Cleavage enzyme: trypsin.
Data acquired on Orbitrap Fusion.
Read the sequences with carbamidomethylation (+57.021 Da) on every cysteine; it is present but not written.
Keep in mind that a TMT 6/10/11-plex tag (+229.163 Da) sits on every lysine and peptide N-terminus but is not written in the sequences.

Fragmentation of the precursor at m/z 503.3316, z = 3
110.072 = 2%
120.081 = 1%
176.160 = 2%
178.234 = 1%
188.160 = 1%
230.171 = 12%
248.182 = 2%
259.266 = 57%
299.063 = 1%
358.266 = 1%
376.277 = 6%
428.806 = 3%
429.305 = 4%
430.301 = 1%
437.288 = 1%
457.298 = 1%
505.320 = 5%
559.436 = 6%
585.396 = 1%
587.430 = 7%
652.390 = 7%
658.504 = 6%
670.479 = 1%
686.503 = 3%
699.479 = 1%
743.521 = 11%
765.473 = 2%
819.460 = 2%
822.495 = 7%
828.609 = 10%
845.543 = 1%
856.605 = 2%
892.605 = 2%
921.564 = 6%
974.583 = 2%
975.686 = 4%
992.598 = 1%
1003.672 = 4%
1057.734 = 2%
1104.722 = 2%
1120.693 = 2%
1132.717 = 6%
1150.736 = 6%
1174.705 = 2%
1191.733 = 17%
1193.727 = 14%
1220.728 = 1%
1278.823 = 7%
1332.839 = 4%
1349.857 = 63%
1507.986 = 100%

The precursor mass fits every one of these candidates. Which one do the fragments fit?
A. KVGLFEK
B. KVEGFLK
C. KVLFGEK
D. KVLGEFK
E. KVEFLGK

(A)
The b and y ion matches total 13 for A, 6 for B, 8 for C, 9 for D and 6 for E.

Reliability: confident
Annotation: 376.28 [y(1)], 505.32 [y(2)], 652.39 [y(3)], 765.47 [y(4)], 822.50 [y(5)], 921.56 [y(6)], 587.43 [b(1)], 686.50 [b(2)], 743.52 [b(3)], 856.61 [b(4)], 428.81 [b(4)^2], 1003.67 [b(5)], 1132.72 [b(6)], 358.27 [y(1)-H2O], 559.44 [a(1)], 658.50 [a(2)], 828.61 [a(4)], 975.69 [a(5)], 1104.72 [a(6)], 1507.99 [parent], 120.08 [imm F], 230.17 [cleaved tag]